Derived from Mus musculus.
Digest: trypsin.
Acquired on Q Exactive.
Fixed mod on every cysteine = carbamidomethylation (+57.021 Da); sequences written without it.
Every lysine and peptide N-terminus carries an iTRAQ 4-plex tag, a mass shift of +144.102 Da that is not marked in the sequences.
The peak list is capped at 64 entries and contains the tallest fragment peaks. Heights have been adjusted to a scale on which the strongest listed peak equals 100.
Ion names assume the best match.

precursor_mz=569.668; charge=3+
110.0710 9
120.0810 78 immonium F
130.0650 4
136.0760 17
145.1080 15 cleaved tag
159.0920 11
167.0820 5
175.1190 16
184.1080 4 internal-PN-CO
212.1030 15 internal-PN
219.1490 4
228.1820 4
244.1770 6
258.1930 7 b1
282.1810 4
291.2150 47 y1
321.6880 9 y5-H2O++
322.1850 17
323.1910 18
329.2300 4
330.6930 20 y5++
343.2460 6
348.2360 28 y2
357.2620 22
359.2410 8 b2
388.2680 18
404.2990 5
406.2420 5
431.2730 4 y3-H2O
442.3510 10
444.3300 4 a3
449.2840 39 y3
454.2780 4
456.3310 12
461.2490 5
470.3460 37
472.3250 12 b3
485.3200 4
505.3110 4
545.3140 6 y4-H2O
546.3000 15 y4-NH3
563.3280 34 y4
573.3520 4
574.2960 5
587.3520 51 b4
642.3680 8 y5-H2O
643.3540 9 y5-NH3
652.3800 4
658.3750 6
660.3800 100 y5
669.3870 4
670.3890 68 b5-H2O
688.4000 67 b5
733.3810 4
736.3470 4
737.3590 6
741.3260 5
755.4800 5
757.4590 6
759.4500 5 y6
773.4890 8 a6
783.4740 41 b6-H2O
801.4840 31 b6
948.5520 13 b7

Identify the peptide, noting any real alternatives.
LTLDTIFVPNTGK
Estimated confidence: 0.99